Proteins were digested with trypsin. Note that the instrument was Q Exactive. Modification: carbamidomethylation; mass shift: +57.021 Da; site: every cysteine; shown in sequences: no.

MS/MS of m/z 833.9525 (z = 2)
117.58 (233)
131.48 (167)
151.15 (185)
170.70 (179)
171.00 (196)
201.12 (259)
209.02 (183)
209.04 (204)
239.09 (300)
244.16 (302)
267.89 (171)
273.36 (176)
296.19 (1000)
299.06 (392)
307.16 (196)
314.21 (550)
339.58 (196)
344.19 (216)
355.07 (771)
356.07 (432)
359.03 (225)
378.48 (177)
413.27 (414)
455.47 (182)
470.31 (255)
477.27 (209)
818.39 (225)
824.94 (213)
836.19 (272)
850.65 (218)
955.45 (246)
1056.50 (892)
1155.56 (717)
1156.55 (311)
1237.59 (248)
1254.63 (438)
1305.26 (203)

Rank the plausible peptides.
VTIVVVTHNMQQAAR
Confidence in the match: firm, 99%

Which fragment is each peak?
* 201.12 = b2+
* 296.19 = b3-H2O+
* 314.21 = b3+
* 413.27 = b4+
* 818.39 = y7+
* 955.45 = y8+
* 1056.50 = y9+
* 1155.56 = y10+
* 1237.59 = y11-NH3+
* 1254.63 = y11+

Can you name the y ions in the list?
y7, y8, y9, y10 and y11.

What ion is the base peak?
The ion b3-H2O+ accounts for m/z 296.19: the first 3 residues (VTI), charge 1+ after loss of water.